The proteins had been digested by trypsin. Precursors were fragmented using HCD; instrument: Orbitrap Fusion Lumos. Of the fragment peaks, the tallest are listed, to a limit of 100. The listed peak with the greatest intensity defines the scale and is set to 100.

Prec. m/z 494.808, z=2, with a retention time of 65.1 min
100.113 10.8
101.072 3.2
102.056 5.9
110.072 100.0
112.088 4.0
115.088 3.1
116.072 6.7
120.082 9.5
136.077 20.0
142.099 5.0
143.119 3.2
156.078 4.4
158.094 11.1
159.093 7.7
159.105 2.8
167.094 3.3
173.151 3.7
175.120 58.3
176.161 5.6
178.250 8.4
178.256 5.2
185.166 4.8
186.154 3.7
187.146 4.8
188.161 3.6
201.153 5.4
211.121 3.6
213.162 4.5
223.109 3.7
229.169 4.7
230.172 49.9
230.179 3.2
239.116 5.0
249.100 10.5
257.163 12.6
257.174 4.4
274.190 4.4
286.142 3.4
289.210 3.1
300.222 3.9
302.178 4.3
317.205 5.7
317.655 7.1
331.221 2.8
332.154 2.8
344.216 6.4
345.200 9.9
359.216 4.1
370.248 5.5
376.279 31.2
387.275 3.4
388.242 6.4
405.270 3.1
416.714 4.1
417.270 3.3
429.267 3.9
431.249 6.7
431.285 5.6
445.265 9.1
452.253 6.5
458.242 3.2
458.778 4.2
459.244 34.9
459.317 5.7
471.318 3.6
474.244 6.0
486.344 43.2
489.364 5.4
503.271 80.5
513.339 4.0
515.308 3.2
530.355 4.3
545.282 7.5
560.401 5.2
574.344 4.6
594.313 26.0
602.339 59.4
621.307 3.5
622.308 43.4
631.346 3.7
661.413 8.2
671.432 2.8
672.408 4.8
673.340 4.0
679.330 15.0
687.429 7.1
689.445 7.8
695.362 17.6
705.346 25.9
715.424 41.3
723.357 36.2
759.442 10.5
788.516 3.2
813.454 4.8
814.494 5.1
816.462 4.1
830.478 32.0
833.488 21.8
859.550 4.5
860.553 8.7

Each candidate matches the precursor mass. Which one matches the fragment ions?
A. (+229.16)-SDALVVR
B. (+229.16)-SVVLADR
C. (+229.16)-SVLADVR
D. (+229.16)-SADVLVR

Answer D: (+229.16)-SADVLVR. Match counts for b and y ions: 8 for A, 4 for B, 6 for C and 11 for D.

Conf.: 0.95
Fragment annotation: Imm-R-NH3 112.09, y(1)-NH3 158.09, y(1) 175.12, whole tag 230.17, y(2)-NH3 257.16, y(2) 274.19, int(ADV) 286.14, a(1) 289.21, b(1) 317.21, y(3)-NH3 370.25, y(3) 387.28, b(2) 388.24, y(4) 486.34, b(3) 503.27, a(4) 574.34, b(4) 602.34, y(6) 672.41, a(5) 687.43, b(5) 715.42, b(6) 814.49